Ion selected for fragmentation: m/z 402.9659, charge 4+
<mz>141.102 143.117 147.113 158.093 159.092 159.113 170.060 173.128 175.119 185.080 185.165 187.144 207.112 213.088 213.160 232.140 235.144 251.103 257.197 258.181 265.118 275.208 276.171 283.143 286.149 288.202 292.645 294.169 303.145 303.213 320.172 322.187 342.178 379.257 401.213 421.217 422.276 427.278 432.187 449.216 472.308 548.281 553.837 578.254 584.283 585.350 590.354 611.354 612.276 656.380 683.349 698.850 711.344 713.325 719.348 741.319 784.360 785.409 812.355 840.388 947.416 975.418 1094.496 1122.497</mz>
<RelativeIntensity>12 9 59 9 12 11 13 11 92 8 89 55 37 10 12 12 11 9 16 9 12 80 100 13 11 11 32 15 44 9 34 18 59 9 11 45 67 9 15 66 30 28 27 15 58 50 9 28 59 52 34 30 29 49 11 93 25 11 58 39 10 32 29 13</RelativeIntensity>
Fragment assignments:
147.113,y1 +K
275.208,y2 +K
422.276,y3 +F
656.380,y5 +AY
698.850,y10²⁺
213.160,b2 +IV
257.197,y2-H2O
258.181,y2-NH3
185.165,a2
449.216,internal-YRE
548.281,internal-VYRE
578.254,internal-REYE
612.276,internal-YREY
Assignment: IVYREYEAYFKK
Probability correct: 99%
Calculated mass: 1607.8348 Da
Mass error: -0.2 ppm
Bonds covered: 5 of 11
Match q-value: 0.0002
Protein: Coagulation factor V (F5, F7DZ01)
Organism: Equus caballus
Precursor neutral mass: 1607.834 Da
Stretches of unproven order: I1-V2, Y3-E7, A8-Y9

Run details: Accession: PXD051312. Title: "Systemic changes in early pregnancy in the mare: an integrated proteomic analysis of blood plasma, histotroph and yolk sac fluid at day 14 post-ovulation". Sample from Equus caballus. The proteins were cleaved with trypsin. Ions fragmented via HCD.